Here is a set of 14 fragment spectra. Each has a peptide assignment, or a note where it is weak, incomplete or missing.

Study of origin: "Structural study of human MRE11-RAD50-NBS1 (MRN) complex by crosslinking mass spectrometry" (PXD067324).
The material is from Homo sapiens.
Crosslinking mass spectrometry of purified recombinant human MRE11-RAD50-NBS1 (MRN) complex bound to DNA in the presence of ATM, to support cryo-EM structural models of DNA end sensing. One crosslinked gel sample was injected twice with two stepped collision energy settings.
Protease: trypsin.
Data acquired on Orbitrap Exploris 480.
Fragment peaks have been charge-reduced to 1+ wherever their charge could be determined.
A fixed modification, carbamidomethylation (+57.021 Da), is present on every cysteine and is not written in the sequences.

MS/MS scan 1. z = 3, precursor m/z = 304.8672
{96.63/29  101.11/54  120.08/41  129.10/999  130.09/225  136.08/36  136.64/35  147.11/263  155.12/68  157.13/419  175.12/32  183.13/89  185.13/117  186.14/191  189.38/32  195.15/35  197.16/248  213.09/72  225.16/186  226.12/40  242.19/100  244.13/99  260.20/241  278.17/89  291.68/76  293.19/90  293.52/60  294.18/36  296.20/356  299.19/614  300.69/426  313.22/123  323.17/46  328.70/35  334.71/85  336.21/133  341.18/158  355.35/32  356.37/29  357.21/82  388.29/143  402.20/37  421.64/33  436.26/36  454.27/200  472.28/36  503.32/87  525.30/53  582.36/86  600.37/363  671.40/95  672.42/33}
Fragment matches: y1-H2O 129.10, precursor-NH3+++ 299.19, y5++ 300.69, LA-CO internal 157.13, y5 600.37, b3-NH3 296.20, y1 147.11, y2 260.20, y1-NH3 130.09, PKDI internal 454.27, b2-NH3 225.16, PKD internal 341.18, y6++ 336.21, b3 313.22, LA internal 185.13, b2 242.19, KD internal 244.13, y6 671.40, y4 503.32, y5-H2O 582.36, y3-H2O 357.21, y5-H2O++ 291.68, a1 101.11
Rank 1: KLAPKDIK
How sure: highly likely
Intensity explained: 75%
Source protein: Beta-centractin (ACTR1B, P42025)

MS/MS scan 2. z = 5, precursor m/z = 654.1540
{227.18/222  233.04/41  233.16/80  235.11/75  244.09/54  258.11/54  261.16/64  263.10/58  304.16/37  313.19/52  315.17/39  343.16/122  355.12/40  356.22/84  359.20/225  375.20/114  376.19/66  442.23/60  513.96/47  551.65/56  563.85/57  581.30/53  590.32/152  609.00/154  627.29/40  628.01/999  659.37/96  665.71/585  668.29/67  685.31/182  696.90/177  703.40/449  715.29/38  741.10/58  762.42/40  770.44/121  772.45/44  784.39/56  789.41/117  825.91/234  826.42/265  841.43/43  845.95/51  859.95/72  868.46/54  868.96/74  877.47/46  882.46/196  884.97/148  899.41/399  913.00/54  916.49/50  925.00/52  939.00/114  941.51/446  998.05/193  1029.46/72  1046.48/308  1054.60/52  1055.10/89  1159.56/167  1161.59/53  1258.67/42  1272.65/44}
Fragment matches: none
Rank 1: no reliable match

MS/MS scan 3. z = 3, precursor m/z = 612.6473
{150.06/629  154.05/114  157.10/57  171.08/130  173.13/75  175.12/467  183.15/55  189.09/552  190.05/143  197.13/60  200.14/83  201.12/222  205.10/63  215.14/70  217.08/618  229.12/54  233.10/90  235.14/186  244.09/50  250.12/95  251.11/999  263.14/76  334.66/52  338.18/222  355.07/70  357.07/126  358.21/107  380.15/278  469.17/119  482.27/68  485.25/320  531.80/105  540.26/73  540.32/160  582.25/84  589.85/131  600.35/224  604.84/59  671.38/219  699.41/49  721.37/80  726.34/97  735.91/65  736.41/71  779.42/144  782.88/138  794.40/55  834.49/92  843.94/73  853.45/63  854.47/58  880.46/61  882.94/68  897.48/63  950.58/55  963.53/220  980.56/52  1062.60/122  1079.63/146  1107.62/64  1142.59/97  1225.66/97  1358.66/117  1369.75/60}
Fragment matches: none
Rank 1: unidentified

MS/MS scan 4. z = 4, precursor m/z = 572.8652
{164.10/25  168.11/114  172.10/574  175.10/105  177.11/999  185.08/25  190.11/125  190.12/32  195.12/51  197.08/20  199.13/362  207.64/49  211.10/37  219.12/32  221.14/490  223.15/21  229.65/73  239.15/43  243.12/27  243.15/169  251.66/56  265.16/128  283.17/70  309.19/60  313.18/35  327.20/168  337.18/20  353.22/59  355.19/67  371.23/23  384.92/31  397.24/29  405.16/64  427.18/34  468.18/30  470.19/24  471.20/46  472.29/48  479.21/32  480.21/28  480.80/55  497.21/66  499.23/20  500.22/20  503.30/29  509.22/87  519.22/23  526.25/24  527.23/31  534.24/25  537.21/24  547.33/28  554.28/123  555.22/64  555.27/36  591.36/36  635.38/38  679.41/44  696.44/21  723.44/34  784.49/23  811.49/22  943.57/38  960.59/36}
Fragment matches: none
Rank 1: unassigned

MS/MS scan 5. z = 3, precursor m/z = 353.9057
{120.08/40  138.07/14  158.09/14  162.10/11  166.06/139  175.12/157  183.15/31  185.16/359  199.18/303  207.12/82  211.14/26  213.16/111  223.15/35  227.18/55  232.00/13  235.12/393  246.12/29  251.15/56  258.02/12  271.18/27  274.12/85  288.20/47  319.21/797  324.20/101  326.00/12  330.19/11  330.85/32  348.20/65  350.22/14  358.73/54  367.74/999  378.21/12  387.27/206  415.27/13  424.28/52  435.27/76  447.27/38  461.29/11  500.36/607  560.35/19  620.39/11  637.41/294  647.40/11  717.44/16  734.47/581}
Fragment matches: y6++ 367.74, y5++ 319.21, y4 500.36, y6 734.47, PH internal 235.12, a2 185.16, LI-CO internal 199.18, y5 637.41, y3 387.27, y1 175.12, b2 213.16, PH-CO internal 207.12, IPH internal 348.20, HL internal 251.15, LI internal 227.18, y7++ 424.28, y2 288.20, PHLV internal 447.27, HL-CO internal 223.15, IP-CO internal 183.15, y2-NH3 271.18, IP internal 211.14, b5 560.35, y6-NH3 717.44, HLV internal 350.22, y1-NH3 158.09, LIPH internal 461.29, y5-NH3 620.39
Rank 1: VLIPHLVIR
How sure: almost certain
Intensity explained: 89%
Source protein: Serine-protein kinase ATM (ATM, Q13315)

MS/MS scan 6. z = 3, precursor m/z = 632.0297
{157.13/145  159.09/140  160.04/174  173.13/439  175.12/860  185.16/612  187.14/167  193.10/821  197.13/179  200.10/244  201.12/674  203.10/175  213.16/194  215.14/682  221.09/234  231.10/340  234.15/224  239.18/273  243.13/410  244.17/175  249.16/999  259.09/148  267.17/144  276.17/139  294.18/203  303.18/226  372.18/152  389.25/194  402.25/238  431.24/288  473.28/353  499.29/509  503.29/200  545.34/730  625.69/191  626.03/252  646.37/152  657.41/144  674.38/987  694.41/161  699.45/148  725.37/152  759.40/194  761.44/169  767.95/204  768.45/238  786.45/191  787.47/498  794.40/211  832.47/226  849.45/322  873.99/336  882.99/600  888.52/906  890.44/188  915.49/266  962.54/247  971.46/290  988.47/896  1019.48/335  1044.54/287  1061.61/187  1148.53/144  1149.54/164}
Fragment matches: none
Rank 1: not identified

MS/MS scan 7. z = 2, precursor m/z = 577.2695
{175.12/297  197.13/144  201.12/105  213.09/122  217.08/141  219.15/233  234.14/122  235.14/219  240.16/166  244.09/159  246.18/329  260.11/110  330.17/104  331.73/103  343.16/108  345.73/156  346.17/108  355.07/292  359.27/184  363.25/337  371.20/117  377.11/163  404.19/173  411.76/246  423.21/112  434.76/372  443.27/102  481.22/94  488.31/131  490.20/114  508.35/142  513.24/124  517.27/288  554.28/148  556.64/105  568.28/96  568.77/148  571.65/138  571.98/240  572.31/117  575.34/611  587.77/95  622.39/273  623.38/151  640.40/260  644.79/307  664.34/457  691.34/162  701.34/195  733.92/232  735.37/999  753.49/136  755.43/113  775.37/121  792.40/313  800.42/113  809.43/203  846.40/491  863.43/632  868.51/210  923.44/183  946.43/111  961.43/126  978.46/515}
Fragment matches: y5 664.34, y6 792.40, y1 175.12, y4 517.27, y7 923.44, y3 404.19, b2-H2O 213.09, y6-NH3 775.37, b4 490.20
Rank 1: ETMQFLNDR
How sure: highly likely
Intensity explained: 15%

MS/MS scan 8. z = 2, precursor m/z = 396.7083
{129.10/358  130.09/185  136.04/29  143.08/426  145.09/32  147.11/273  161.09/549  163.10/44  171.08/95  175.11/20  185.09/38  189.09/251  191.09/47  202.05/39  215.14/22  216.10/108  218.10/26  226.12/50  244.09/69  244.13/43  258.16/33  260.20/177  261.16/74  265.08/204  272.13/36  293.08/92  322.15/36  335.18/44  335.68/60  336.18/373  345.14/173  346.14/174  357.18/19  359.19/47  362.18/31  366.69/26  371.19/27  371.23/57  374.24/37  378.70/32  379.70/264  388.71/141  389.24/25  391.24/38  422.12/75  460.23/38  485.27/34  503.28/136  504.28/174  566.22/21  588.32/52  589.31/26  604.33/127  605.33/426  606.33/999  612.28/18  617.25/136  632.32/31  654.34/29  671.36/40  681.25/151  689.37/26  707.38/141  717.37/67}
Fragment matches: a2 161.09, y1-H2O 129.10, y1 147.11, b2 189.09, y1-NH3 130.09, y2 260.20, TNE internal 345.14, y4 503.28, y5 604.33, b2-H2O 171.08, y3-H2O 371.23, b3-H2O 272.13, y4-H2O 485.27, y3 389.24, NEL internal 357.18
Rank 1: STTNELK
How sure: highly likely
Intensity explained: 33%
Source protein: DNA repair protein RAD50 (RAD50, Q92878)

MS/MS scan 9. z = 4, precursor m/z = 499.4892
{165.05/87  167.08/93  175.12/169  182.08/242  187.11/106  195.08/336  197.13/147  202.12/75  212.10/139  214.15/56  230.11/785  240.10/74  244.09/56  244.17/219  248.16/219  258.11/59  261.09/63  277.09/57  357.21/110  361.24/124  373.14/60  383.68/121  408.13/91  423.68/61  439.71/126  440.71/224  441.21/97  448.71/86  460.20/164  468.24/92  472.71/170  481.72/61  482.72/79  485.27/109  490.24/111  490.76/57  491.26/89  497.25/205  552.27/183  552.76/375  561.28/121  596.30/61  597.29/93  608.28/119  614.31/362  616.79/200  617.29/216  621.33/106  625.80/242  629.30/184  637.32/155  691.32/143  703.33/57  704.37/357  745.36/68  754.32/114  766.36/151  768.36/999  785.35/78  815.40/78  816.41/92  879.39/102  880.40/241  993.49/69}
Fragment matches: none
Rank 1: not identified

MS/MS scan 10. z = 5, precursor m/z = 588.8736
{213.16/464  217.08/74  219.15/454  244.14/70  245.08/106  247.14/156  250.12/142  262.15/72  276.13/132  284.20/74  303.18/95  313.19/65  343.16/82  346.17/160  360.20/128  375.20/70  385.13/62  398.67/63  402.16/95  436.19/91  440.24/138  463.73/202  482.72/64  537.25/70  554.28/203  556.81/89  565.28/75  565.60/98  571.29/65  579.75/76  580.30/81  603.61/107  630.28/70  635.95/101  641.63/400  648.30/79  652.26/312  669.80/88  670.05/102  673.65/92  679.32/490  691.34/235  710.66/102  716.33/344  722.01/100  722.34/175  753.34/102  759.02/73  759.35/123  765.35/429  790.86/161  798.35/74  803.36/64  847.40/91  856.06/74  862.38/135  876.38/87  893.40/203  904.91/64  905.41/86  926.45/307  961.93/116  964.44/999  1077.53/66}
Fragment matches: none
Rank 1: no reliable match

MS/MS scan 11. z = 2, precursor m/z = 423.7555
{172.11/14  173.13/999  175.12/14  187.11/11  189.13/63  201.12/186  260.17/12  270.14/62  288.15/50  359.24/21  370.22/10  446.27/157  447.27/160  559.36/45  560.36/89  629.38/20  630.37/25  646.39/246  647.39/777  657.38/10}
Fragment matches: none
Rank 1: not identified

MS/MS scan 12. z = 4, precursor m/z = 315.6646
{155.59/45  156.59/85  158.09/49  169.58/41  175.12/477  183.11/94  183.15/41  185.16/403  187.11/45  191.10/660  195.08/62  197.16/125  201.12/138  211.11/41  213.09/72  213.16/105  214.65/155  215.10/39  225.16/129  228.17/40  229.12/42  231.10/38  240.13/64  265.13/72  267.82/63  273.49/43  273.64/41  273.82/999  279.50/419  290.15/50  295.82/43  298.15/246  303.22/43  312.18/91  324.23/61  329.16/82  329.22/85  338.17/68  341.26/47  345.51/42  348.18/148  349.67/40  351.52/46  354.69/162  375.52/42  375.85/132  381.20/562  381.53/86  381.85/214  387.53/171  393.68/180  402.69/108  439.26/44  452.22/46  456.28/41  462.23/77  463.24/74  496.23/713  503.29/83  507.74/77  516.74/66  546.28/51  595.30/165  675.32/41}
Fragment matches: none
Rank 1: unassigned

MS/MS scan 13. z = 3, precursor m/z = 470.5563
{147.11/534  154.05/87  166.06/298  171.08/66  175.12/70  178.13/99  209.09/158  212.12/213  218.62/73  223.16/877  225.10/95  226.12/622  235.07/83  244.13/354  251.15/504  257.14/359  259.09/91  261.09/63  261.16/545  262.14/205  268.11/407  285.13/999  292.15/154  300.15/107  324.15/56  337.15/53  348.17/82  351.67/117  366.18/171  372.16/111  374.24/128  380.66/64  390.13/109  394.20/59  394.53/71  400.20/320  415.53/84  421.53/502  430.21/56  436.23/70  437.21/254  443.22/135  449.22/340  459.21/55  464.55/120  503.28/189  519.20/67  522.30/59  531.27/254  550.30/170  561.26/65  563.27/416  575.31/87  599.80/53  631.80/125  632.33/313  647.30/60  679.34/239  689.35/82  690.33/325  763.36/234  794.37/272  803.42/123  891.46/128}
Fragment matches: b2 285.13, y2 261.16, y1 147.11, y10+++ 421.53, y9++ 563.27, a2 257.14, y2-NH3 244.13, precursor-CH4SO+++ 449.22, y5 632.33, y9-CH4SO++ 531.27, y6 763.36, y4 503.28, y7 891.46, y3 374.24, y10++ 631.80, precursor-H2O+++ 464.55, b3 372.16, MEE internal 390.13, b4 519.20, b6-H2O++ 380.66, b5 647.30, b5++ 324.15, y10-CH4SO++ 599.80
Rank 1: FHSM(+15.99)KMEEINK
How sure: almost certain
Intensity explained: 46%
Source protein: DNA repair protein RAD50 (RAD50, Q92878)

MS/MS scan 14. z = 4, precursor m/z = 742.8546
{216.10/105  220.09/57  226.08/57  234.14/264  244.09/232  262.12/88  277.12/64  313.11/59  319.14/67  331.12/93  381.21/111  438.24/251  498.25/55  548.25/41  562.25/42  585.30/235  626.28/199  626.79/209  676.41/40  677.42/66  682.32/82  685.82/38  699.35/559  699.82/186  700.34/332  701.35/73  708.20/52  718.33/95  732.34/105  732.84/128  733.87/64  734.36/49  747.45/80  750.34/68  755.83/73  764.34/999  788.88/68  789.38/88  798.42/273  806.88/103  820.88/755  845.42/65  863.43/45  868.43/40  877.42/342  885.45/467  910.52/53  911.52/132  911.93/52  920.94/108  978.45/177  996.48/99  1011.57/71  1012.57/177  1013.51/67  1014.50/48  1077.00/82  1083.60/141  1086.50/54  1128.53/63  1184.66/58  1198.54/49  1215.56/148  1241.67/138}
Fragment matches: b12++ 764.34, b13++ 820.88, y6 699.35, y8 885.45, b14++ 877.42, y7 798.42, y2 234.14, y4 438.24, y5 585.30, DQ internal 244.09, b10++ M+1 626.79, b10++ 626.28, b11++ 699.82, b16++ 978.45, y11 1215.56, y3 381.21, b15++ 920.94, QS internal 216.10, y9-NH3 996.48, SDQ internal 331.12, NF internal 262.12, b18-H2O++ 1077.00, y6-NH3 682.32, b12-NH3++ 755.83, NFG internal 319.14, y9 1013.51, FE internal 277.12, y10 1128.53, SDQ-H2O internal 313.11, y9-H2O++ 498.25, b15-H2O++ 911.93, y11-NH3 1198.54, b9++ 562.25
Rank 1: KYCM(+15.99)GDRPVQFEILSDQSVNFGFSK
How sure: almost certain
Intensity explained: 72%
Source protein: Double-strand break repair protein MRE11 (MRE11, P49959)